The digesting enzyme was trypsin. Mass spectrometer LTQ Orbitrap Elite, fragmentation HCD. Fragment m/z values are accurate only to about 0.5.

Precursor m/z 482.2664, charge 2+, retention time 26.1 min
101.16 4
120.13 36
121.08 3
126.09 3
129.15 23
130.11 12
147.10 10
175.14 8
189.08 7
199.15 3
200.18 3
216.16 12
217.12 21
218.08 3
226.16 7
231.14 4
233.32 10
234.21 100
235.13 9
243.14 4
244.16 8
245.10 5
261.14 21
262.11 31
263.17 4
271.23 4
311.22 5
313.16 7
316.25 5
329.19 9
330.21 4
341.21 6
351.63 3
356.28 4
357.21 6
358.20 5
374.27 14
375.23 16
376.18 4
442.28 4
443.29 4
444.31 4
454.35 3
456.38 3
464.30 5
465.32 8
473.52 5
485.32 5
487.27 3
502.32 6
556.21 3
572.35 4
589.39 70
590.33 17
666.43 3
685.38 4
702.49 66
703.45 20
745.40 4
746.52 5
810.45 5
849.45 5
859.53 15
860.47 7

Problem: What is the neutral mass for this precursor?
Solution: Subtract 1.00728 from the m/z and multiply the result by 2: 962.518 Da.

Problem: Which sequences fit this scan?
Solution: NFISQLNK 99%

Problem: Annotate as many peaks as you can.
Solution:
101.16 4 none
120.13 36 immonium F
121.08 3 none
126.09 3 none
129.15 23 y1-H2O
130.11 12 none
147.10 10 y1
175.14 8 none
189.08 7 none
199.15 3 none
200.18 3 none
216.16 12 none
217.12 21 none
218.08 3 none
226.16 7 none
231.14 4 none
233.32 10 none
234.21 100 a2
235.13 9 none
243.14 4 y2-H2O
244.16 8 b2-H2O or y2-NH3
245.10 5 none
261.14 21 y2
262.11 31 b2
263.17 4 none
271.23 4 none
311.22 5 none
313.16 7 none
316.25 5 none
329.19 9 none
330.21 4 none
341.21 6 none
351.63 3 none
356.28 4 y3-H2O
357.21 6 none
358.20 5 none
374.27 14 y3
375.23 16 b3
376.18 4 b3 13C
442.28 4 none
443.29 4 none
444.31 4 b4-H2O
454.35 3 none
456.38 3 none
464.30 5 none
465.32 8 none
473.52 5 none
485.32 5 y4-NH3
487.27 3 none
502.32 6 y4
556.21 3 none
572.35 4 none
589.39 70 y5
590.33 17 b5
666.43 3 none
685.38 4 none
702.49 66 y6
703.45 20 b6
745.40 4 none
746.52 5 none
810.45 5 none
849.45 5 y7
859.53 15 none
860.47 7 none